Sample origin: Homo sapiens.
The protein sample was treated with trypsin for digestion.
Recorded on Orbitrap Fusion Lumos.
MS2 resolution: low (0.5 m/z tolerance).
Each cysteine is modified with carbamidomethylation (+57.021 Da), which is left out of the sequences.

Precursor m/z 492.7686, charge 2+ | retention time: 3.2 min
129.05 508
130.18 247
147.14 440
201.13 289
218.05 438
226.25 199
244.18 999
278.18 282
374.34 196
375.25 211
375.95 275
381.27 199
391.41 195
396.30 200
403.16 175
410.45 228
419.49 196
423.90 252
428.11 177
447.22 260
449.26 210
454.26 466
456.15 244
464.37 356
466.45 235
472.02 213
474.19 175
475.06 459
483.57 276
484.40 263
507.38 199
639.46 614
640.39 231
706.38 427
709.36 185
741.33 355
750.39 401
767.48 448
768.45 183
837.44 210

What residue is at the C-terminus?
K, that is, lysine.

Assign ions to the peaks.
y1: 147.14
y2: 244.18
y4: 454.26
y6: 639.46
y7: 767.48
y8²⁺: 464.37
b2: 218.05
b4: 403.16
b7: 741.33
y1-H2O: 129.05
y2-H2O: 226.25
y6 isotope: 640.39
y7 isotope: 768.45

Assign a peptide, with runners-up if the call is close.
GCQGKPLPK
Estimated confidence: 99%

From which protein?
Mast/stem cell growth factor receptor Kit (KIT, P10721), residues 150 to 158.